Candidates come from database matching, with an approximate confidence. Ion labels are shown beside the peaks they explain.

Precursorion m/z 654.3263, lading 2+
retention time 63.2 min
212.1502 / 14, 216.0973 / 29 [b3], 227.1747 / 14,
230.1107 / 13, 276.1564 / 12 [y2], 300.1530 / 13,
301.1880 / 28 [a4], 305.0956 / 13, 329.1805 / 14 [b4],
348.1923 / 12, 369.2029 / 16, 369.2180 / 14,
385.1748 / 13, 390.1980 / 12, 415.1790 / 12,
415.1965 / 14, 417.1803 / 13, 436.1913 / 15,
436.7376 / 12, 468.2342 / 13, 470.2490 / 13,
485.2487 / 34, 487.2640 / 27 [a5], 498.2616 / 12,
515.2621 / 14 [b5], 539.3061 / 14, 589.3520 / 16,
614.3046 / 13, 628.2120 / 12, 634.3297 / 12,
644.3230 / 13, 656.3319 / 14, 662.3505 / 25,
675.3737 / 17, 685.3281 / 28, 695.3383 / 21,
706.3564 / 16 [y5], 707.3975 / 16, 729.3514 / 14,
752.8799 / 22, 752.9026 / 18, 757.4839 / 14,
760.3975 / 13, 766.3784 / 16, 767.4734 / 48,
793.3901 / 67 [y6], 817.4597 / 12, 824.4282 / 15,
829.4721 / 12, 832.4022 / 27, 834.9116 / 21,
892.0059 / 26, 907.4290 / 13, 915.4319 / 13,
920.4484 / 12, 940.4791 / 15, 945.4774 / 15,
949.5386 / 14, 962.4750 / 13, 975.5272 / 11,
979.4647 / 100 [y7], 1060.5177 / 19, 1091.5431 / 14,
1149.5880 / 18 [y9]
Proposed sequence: TGGLWSWIMEK
Confidence: confident, 99%
Modified residues: none | Chemical formula: C61H90N14O16S | Precursor error: +0.0 ppm | Intensity explained: 27% | Bond coverage: 6 of 10 | Order not fixed by the main ion series: T1-G2, W7-M9, E10-K11

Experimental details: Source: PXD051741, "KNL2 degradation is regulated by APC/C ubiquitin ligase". The origin of the sample is Arabidopsis thaliana. The enzyme used for digestion was trypsin. MS instrument: maXis.